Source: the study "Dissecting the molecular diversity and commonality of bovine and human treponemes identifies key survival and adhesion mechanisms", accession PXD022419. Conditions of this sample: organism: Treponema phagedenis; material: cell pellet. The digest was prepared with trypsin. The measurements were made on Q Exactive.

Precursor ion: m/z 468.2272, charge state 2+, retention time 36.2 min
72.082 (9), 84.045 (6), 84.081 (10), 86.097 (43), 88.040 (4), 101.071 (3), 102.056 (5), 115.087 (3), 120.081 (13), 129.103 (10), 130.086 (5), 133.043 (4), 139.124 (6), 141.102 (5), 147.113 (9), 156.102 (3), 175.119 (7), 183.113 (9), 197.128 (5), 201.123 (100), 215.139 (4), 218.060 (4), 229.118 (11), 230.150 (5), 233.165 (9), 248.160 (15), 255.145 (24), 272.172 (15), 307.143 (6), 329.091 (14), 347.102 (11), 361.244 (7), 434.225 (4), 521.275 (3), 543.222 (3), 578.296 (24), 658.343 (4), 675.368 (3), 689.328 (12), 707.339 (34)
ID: DLEGC(+57.02)LTK
Confidence: almost certain, 99%
PTMs: carbamidomethylation on C5
Calculated mass: 934.4430 Da
Intensity explained: 73%
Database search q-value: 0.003
Protein: Chromosomal replication initiator protein DnaA (dnaA, A0A0B7GSL8)
Measured neutral mass: 934.440 Da
Residues the ladder does not order: D1-L2
Peak identities: 84.045 imm E-H2O | 84.081 imm K-NH3 | 86.097 imm L/I | 88.040 a1+ | 102.056 imm E | 129.103 y1-H2O+ | 130.086 y1-NH3+ | 133.043 imm C(cam) | 147.113 y1+ | 197.128 internal LT-H2O | 201.123 a2+ | 215.139 internal LT | 218.060 internal GC(+57.02) | 229.118 b2+ | 230.150 y2-H2O+ | 248.160 y2+ | 329.091 internal EGC(+57.02)-H2O | 347.102 internal EGC(+57.02) | 361.244 y3+ | 521.275 y4+ | 578.296 y5+ | 689.328 y6-H2O+ | 707.339 y6+